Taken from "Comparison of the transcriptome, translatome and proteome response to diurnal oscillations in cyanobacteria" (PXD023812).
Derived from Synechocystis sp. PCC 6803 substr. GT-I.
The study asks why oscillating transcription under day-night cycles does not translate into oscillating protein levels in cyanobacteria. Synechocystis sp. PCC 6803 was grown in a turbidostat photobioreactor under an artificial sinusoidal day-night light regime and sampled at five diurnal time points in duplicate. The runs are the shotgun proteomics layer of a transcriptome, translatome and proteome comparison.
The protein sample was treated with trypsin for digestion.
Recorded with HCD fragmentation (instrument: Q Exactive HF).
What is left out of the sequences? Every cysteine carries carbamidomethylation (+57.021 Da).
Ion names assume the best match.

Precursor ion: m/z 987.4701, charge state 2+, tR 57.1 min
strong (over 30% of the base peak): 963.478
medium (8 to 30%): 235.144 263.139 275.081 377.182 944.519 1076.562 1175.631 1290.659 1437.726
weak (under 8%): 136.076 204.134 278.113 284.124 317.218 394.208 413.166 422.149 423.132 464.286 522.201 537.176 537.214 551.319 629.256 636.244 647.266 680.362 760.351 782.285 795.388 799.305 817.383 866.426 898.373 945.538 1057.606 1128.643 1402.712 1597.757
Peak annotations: 204.134 = y(2); 317.218 = y(3); 464.286 = y(4); 551.319 = y(5); 680.362 = y(6); 795.388 = y(7); 866.426 = y(8); 963.478 = y(9); 1076.562 = y(10); 1175.631 = y(11); 1290.659 = y(12); 1437.726 = y(13); 1597.757 = y(14); 263.139 = b(2); 377.182 = b(3); 537.214 = b(4); 799.305 = b(6); 898.373 = b(7); 782.285 = b(6)-NH3; 235.144 = a(2); 275.081 = NC internal; 278.113 = YN internal; 284.124 = PAD internal; 413.166 = PADE internal; 422.149 = NCF internal; 423.132 = CFD internal; 522.201 = CFDV internal; 537.176 = NCFD internal; 647.266 = PADESF internal; 136.076 = immonium Y
Match: VYNCFDVIPADESFLGK - 99%
Error: +0.8 ppm; Bonds covered: 14 of 16; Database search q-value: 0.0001; Residues whose order the peaks leave open: V1-Y2, G16-K17